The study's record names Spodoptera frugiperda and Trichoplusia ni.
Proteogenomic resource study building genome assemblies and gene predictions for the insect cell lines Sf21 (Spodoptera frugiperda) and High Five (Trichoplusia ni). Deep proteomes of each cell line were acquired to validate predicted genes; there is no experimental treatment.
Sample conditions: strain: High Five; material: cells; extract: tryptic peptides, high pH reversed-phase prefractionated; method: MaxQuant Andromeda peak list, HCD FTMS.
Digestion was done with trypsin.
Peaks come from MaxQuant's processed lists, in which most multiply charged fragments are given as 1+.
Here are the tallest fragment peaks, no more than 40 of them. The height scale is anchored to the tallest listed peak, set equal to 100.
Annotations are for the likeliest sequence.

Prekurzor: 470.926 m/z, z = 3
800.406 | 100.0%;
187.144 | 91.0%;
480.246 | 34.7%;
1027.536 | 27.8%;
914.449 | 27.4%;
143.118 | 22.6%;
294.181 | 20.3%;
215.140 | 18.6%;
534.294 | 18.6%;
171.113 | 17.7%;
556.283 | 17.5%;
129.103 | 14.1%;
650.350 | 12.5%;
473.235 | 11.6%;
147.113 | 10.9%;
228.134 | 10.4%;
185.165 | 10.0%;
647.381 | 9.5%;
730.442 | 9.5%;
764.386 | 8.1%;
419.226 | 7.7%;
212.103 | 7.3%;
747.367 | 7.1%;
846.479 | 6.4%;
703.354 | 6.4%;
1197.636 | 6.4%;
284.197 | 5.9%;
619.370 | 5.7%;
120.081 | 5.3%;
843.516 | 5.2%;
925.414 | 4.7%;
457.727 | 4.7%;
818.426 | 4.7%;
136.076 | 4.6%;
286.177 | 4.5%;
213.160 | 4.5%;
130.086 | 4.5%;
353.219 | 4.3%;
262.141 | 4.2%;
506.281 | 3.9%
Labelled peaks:
147.11 → y1+ +K
294.18 → y2+ +F
480.25 → y4+ +GE
650.35 → y6+ +GL
764.39 → y7+ +N
534.29 → b4+
647.38 → b5+ +I
129.10 → y1-H2O+
130.09 → y1-NH3+
747.37 → y7-NH3+
353.22 → b3-H2O+
228.13 → internal GLG
120.08 → imm. F
136.08 → imm. Y
Proposed peptide: KIEYINGLGEFK
Match confidence: very high, 99%
Also possible: none close
Modified residues: none; Monoisotopic mass: 1409.7555 Da; Cleavages seen: 6 of 11; Observed mass: 1409.756 Da; Residues whose order the peaks leave open: K1-Y4, G7-L8, G9-E10